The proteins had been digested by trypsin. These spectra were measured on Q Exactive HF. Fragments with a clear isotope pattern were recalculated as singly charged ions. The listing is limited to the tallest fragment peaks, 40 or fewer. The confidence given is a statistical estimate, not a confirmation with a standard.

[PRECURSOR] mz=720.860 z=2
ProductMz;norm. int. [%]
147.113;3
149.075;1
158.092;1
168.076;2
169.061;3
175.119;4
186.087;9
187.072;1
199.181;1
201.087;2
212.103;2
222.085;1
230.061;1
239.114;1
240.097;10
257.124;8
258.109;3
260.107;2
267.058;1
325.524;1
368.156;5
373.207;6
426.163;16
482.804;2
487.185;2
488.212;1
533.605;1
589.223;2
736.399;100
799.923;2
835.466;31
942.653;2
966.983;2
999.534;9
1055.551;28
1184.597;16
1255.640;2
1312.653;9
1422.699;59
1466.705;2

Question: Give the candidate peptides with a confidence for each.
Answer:
1) QGAEGYVPTSYLR	0.99

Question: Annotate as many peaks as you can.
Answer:
m/z 175.12: y1
m/z 736.40: y6
m/z 835.47: y7
m/z 1055.55: y9
m/z 1184.60: y10
m/z 1255.64: y11
m/z 1312.65: y12
m/z 186.09: b2
m/z 257.12: b3
m/z 168.08: b2-18
m/z 169.06: b2-17
m/z 239.11: b3-18
m/z 240.10: b3-17
m/z 368.16: b4-18
m/z 426.16: b5-17
m/z 589.22: b6-17
m/z 158.09: a2
m/z 187.07: internal EG
m/z 201.09: internal AE
m/z 258.11: internal GAE